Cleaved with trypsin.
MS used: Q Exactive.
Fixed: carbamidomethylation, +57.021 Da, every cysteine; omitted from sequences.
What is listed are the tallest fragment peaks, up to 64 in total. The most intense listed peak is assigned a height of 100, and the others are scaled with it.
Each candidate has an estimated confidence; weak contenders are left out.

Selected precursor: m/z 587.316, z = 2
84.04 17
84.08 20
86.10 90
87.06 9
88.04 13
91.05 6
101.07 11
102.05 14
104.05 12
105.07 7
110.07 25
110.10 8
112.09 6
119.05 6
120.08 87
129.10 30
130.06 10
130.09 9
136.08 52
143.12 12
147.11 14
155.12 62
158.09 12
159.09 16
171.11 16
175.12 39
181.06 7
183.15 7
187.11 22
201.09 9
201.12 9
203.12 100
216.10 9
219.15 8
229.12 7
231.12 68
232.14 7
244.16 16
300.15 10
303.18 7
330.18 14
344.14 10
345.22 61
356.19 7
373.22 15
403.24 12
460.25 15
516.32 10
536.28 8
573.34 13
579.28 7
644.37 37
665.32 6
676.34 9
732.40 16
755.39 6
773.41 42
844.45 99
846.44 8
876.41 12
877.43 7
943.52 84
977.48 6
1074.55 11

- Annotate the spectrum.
  175.12 -> y1 +R, 232.14 -> y2 +G, 345.22 -> y3 +I, 460.25 -> y4 +D, 644.37 -> y6 +AL, 773.41 -> y7 +E, 844.45 -> y8 +A, 943.52 -> y9 +V, 1074.55 -> y10 +M, 231.12 -> b2 +VM, 330.18 -> b3 +V, 158.09 -> y1-17, 203.12 -> a2, 143.12 -> VA-28 internal, 171.11 -> VA internal, 201.09 -> AE internal, 201.12 -> LD-28 internal, 229.12 -> LD internal, 300.15 -> VAE internal, 84.04 -> imm. E-18, 86.10 -> imm. L/I, 88.04 -> imm. D, 102.05 -> imm. E, 104.05 -> imm. M, 112.09 -> imm. R-17

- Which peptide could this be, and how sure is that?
  1. VMVAEALDIGR, probability 0.99

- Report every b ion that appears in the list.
  b2 and b3.

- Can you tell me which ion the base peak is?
  Identity of m/z 203.12: a2 - the first 2 residues (VM), charge 1+, minus CO.

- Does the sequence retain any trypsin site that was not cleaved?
  None were missed.

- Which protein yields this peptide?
  Succinate--CoA ligase [GDP-forming] subunit beta, mitochondrial (MEDL_56265, A0A8S3UPA7), residues 135 to 145.